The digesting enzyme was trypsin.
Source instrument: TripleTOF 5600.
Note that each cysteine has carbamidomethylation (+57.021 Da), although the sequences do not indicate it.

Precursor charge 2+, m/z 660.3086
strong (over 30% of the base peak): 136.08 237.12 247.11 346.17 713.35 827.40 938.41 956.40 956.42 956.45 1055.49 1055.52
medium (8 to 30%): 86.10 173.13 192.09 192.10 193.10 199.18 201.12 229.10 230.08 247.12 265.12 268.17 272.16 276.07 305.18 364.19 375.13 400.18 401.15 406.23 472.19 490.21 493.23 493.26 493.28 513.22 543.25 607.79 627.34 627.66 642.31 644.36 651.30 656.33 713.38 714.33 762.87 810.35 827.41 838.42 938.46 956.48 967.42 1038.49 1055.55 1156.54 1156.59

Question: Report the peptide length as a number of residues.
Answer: Length: 12 residues.

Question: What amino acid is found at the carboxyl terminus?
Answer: That is lysine (K).

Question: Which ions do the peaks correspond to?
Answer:
136.08	imm Y
237.12	a2
247.11	b2-H2O
265.12	b2
305.18	y3
346.17	b3-H2O
364.19	b3
406.23	y4
493.23	b4
493.26	y5
651.30	p-H2O^2
656.33	y6
713.35	y7
810.35	y8-NH3
827.40	y8
938.41	y9-H2O
956.42	y9
1038.49	y10-NH3
1055.49	y10
1156.54	y11

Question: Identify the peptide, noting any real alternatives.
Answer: YTVENGYSTSAK - very high

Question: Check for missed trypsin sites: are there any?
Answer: Count: 0.